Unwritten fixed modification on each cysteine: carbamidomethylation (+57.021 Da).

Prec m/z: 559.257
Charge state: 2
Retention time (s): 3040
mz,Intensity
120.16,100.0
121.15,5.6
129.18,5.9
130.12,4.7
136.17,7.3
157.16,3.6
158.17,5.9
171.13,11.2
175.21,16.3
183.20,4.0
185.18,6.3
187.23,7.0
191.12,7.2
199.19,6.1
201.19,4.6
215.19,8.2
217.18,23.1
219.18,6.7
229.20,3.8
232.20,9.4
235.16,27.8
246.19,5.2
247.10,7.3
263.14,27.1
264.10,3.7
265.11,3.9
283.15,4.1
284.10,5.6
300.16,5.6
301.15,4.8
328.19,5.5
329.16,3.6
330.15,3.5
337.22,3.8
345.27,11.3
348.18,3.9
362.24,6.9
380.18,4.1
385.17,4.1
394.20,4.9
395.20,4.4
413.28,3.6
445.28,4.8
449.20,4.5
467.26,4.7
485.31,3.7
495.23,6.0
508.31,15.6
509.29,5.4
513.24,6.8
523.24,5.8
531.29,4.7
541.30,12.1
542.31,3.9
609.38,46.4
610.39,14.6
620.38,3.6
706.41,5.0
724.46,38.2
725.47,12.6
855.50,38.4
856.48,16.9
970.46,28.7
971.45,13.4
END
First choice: FDMDTYLGR
Probability correct: 0.99
Modifications: none | Explained intensity: 51% | Protein match: Tricarboxylate carrier, putative (Tb09.160.2910, Q38FB0) | Taxon: Trypanosoma brucei | Order not fixed by the main ion series: none
Fragment ions: 609.38 [y5]; 855.50 [y7]; 724.46 [y6]; 970.46 [y8]; 235.16 [a2]; 263.14 [b2]; 856.48 [y7+i]; 175.21 [y1]; 508.31 [y4]; 610.39 [y5+i]; 971.45 [y8+i]; 725.47 [y6+i]; 345.27 [y3]; 232.20 [y2]; 215.19 [y2-NH3]; 136.17 [imm. Y]; 158.17 [y1-NH3]; 328.19 [y3-NH3]; 706.41 [y6-H2O]; 394.20 [b3]; 157.16 [y1-H2O]

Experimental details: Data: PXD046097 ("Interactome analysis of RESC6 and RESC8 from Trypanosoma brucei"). The sample originates from Trypanosoma brucei. The study asks how the organizer protein RESC14 shapes protein interactions within the RNA editing substrate binding complex in Trypanosoma brucei mitochondria. RESC6 and RESC8 were TurboID-tagged in a RESC14 RNAi background, biotinylated mitochondrial proteins were pulled down with streptavidin, and the parental 29-13 cells served as the negative control. Sample details: strain: procyclic form 29-13; material: mitochondrial extract; extract: streptavidin pulldown of biotinylated proteins; genotype: RESC8-TurboID, RESC14 RNAi. Enzymatic digestion was performed using trypsin. Acquired on Orbitrap Fusion Lumos with HCD. The fragment scans are low resolution (about ±0.5 m/z).